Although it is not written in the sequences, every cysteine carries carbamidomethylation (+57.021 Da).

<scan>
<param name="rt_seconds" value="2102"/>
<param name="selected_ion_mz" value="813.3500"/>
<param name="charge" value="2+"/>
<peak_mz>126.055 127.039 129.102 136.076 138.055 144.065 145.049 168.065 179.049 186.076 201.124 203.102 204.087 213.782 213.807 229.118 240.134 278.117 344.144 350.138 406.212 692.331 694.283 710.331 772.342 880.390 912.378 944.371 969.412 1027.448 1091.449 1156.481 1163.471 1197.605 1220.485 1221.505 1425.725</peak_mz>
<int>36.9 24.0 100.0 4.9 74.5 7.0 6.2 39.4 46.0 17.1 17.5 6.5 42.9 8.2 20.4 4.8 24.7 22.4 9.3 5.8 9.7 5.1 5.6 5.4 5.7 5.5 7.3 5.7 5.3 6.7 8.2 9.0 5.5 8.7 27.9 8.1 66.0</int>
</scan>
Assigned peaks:
179.049: y1+
203.102: b2+
278.117: y2+
350.138: b3+
406.212: y3+
912.378: y7+
944.371: b8+
1027.448: b9-CH4SO+
1091.449: b9+
1163.471: y9+
1220.485: b10+
Proposed sequence: TTM(ox)INHDDFQ(deam)KVC [near certain]
PTMs: oxidation on M3 and deamidation on Q10
Formula: C67H104N18O25S2
Precursor error: -0.4 ppm
Matched intensity: 21%
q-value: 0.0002
Protein: Uncharacterized protein (DPMN_002032, A0A9D4RTL1)
Residues: 161-173
Observed mass: 1624.685 Da
Residues whose order the peaks leave open: N5-H6

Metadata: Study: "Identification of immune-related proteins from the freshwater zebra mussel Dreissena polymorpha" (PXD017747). The sample comes from Dreissena polymorpha. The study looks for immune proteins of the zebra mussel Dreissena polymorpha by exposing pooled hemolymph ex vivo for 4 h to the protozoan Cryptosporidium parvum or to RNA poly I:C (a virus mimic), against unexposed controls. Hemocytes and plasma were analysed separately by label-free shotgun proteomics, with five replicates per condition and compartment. Digestion: trypsin. MS instrument: Q Exactive HF.